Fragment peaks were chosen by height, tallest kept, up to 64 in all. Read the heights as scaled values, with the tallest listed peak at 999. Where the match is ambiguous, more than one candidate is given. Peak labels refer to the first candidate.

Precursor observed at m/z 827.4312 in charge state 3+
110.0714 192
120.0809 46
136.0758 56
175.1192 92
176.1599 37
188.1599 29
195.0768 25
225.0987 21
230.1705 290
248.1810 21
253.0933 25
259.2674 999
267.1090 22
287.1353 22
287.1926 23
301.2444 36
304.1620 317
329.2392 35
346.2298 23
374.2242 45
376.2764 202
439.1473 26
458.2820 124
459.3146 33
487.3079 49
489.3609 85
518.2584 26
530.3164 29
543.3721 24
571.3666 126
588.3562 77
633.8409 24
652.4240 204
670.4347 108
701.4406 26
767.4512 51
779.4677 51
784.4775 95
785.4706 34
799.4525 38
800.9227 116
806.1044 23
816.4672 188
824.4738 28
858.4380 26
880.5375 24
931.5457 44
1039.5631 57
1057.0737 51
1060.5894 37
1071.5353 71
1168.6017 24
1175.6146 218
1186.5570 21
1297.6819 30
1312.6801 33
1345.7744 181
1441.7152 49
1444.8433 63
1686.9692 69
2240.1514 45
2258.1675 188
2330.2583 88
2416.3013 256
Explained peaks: 175.1192 y1; 230.1705 tag ion; 287.1353 y2-NH3; 287.1926 b1; 304.1620 y2; 346.2298 a2; 374.2242 b2; 459.3146 a3; 487.3079 b3; 518.2584 y4; 530.3164 internal DGK[TMT6plex]; 588.3562 b4; 701.4406 b5; 779.4677 b11²⁺; 806.1044 precursor-CH4SO³⁺; 816.4672 b6; 1071.5353 y9-CH4SO; 1186.5570 y10-CH4SO; 1345.7744 b9; 1444.8433 b10; 1686.9692 b12
Assignment: [TMT6plex]-GSITLDGK[TMT6plex]DVLEM[Oxidation]EVDER (confidence 90%)
Formula: C99[13C]8H180N24[15N]2O38S; Precursor mass error: -6.6 ppm; Share of listed intensity explained: 30%; Bonds covered: 13 of 17; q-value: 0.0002; Protein match: Vegetative protein 296 (sufC, P80866); Protein positions: 62-79; Protein's organism: Bacillus subtilis; Order taken from the database: G7-D9, M13-E14, V15-D16
Likely also present: [TMT6plex]-VEIVNFEDHENTGNYLK[TMT6plex] [z=3] - 376.2764 y1; 458.2820 b2; 489.3609 y2; 571.3666 b3; 652.4240 y3; 670.4347 b4; 784.4775 b5; 931.5457 b6; 1060.5894 b7; 1175.6146 b8; 1312.6801 b9; 1441.7152 b10

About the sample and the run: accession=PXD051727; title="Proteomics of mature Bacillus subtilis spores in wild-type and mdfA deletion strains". Source organism: Bacillus subtilis PY79. Experimental condition: strain: PY79; material: mature spores; extract: high pH reversed-phase peptide fraction; fraction: 2. Digest: trypsin. These spectra were measured on Orbitrap Fusion.